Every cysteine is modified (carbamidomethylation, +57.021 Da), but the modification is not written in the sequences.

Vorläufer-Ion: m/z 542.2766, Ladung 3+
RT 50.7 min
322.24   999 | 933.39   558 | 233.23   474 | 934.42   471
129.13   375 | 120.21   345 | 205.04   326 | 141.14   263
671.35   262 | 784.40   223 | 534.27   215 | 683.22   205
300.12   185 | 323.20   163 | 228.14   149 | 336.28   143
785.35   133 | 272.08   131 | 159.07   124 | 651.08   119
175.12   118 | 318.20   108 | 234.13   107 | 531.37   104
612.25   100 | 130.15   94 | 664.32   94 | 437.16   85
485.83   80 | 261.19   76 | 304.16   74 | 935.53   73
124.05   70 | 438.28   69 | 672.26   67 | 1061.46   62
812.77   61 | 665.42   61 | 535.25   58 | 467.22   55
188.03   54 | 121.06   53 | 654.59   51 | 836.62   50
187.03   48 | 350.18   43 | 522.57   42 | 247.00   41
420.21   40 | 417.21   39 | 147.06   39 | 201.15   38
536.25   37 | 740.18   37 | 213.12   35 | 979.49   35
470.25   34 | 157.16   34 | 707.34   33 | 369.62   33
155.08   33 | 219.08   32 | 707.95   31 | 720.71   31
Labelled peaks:
175.12 → y1 +R
322.24 → y2 +F
437.16 → y3 +D
219.08 → y3++
664.32 → y5 +QV
933.39 → y8 +PGD
467.22 → y8++
1061.46 → y9 +K
531.37 → y9++
654.59 → y11++ +M[Oxidation]V
683.22 → y12++ +G
261.19 → b2 +FL
318.20 → b3 +G
157.16 → y1-H2O
304.16 → y2-H2O
420.21 → y3-NH3
300.12 → b3-H2O
233.23 → a2
120.21 → immonium F
ID: FLGM[Oxidation]VKPGDQVDFR
Match confidence: 99%
Modified residues: oxidation on M4; Formula: C73H113N19O21S; Error: +0.0 ppm; Explained intensity: 44%; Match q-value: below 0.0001; Protein match: Fatty acid synthase (MSMEI_4637, I7GCU8); Residues: 1299-1312; Species: Mycolicibacterium smegmatis; Precursor neutral mass: 1623.808 Da; Stretches of unproven order: F1-L2, M4-V5, P7-D9, Q10-V11

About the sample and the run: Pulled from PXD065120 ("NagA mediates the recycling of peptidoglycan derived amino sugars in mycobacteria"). The sample was obtained from Mycolicibacterium smegmatis. Conditions of this sample: material: whole cells; medium: Middlebrook 7H9; time: mid-exponential phase (OD600 0.8); genotype: nagA deletion mutant. Proteins were cut into peptides with trypsin. Analysis was carried out on Orbitrap Fusion. Fragment masses are of low resolution, good to about 0.5 m/z.